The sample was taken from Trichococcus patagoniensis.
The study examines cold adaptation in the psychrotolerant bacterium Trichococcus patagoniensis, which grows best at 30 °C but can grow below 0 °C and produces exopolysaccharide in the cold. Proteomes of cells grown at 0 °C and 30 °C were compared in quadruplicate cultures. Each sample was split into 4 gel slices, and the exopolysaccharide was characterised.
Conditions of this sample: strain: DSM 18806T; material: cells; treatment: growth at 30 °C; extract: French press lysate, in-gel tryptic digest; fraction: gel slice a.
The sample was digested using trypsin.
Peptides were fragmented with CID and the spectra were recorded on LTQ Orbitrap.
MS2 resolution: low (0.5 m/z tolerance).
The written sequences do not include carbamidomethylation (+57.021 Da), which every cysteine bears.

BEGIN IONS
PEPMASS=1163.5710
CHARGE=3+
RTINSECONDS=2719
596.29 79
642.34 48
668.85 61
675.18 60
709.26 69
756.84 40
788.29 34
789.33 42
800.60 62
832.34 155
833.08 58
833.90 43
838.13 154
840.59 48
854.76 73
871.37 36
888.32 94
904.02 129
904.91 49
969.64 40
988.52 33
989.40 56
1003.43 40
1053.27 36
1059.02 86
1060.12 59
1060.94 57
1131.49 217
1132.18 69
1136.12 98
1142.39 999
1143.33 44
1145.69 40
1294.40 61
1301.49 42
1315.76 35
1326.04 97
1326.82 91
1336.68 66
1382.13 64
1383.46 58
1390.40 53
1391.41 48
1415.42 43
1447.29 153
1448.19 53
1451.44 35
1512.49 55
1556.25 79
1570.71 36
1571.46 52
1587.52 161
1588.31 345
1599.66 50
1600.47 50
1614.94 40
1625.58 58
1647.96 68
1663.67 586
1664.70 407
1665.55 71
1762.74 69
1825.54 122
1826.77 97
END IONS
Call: KADPAILEPMM[Oxidation]AVEITVPDDYLGDVM[Oxidation]GHVSSR
P(correct): 0.55
Runners-up: KADPAILEPM[Oxidation]MAVEITVPDDYLGDVM[Oxidation]GHVSSR (0.45)
Taxon: Trichococcus patagoniensis | Observed mass: 3487.691 Da
Peak labels, assuming the first: 642.34 is y6; 789.33 is y7; 888.32 is y8; 1003.43 is y9; 1336.68 is y12; 668.85 is y12 2+; 1451.44 is y13; 1663.67 is y15; 832.34 is y15 2+; 1762.74 is y16; 1326.04 is y24 2+; 1447.29 is y26 2+; 1587.52 is y29 2+; 1059.02 is y29 3+; 596.29 is b6; 709.26 is b7; 1383.46 is b13; 756.84 is b14 2+; 1625.58 is b15; 1570.71 is b29 2+; 871.37 is y8-NH3; 1664.70 is y15 isotope